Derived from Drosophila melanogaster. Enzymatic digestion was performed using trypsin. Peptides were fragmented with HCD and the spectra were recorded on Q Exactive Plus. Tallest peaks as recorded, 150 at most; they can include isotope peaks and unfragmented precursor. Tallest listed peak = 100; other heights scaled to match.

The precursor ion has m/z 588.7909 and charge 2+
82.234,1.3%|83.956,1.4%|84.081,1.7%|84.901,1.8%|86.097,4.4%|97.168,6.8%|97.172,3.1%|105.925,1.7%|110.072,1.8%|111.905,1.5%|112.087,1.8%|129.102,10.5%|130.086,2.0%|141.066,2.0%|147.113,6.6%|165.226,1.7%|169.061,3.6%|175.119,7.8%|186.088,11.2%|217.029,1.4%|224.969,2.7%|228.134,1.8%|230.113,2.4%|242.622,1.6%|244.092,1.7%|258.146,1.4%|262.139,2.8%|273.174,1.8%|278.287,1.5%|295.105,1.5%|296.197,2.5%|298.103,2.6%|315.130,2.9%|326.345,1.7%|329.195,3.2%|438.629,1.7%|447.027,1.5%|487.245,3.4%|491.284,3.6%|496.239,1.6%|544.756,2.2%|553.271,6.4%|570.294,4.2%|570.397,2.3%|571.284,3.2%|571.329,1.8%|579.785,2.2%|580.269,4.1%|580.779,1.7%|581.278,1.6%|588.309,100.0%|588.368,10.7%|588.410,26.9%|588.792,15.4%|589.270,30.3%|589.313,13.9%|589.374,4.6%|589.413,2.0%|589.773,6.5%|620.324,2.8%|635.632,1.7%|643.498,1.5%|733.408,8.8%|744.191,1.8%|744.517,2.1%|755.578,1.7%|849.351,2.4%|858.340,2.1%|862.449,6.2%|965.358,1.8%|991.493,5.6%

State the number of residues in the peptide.
10 residues long.

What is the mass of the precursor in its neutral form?
The calculation (m/z − 1.00728) × 2 returns 1175.567 Da.

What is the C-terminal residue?
It is lysine (K).

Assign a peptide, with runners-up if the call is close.
ANEELETKDK (confidence 0.99)

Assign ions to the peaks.
84.081 immonium K-NH3
86.097 immonium L/I
129.102 y1-H2O
130.086 y1-NH3
147.113 y1
169.061 b2-NH3
186.088 b2
244.092 internal-NE
262.139 y2
298.103 b3-NH3
315.130 b3
487.245 y8-H2O++
491.284 y4
544.756 y9-NH3++
553.271 y9++
579.785 precursor-H2O++
588.792 precursor++
620.324 y5
733.408 y6
862.449 y7
991.493 y8

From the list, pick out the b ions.
b2 and b3.

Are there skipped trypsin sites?
The peptide has 1, after K8.

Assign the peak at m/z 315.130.
m/z 315.130 is assigned as b3, that is, the first 3 residues (ANE), charge 1+.

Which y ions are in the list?
y1, y2, y4, y5, y6, y7, y8 and y9.